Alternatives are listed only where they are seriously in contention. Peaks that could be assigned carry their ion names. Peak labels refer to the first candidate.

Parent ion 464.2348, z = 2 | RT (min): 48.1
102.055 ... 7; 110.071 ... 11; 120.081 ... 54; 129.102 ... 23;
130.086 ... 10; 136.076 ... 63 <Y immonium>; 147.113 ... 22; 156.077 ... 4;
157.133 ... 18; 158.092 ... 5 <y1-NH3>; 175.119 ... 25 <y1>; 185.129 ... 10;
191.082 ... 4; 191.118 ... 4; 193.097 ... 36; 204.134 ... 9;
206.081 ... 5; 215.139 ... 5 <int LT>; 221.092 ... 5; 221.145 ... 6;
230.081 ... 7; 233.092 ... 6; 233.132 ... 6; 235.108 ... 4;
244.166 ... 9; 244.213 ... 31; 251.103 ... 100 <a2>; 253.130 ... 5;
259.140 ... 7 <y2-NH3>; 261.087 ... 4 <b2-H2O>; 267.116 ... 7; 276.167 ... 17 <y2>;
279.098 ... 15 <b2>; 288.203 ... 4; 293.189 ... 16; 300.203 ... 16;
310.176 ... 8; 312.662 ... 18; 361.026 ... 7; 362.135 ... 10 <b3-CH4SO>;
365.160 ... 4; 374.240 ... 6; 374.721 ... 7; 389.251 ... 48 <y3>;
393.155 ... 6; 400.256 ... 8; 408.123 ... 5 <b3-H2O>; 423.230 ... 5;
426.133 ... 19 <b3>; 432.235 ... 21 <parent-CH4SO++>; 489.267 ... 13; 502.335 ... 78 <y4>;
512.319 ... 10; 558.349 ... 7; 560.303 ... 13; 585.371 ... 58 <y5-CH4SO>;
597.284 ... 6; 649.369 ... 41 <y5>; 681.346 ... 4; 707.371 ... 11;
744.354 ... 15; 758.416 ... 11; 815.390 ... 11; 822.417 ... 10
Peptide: DYM(ox)ILTR (firm, 99%)
Chemical formula: C40H66N10O13S
Calculated monoisotopic mass: 926.4532 Da
Share of listed intensity explained: 50%
Bonds covered: 5 of 6
Species: Entamoeba histolytica
Observed mass: 926.455 Da
Order not fixed by the main ion series: D1-Y2

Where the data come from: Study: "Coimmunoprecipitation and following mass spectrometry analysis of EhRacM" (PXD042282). Species: Entamoeba histolytica HM-1:IMSS. The study asks which proteins bind the Rho small GTPase EhRacM, a negative regulator of macropinocytosis in Entamoeba histolytica. HA-tagged EhRacM and an empty HA vector (mock) were expressed in trophozoites, crosslinked, and immunoprecipitated with anti-HA. Three independent co-IP pairs were analysed by shotgun proteomics. Experimental condition: strain: HM-1:IMSS; material: trophozoites; genotype: empty vector (pEhEx-HA mock); treatment: DSP crosslinking; medium: BIS medium; extract: anti-HA co-immunoprecipitation eluate. Protease used: trypsin. MS instrument: Orbitrap Fusion Lumos.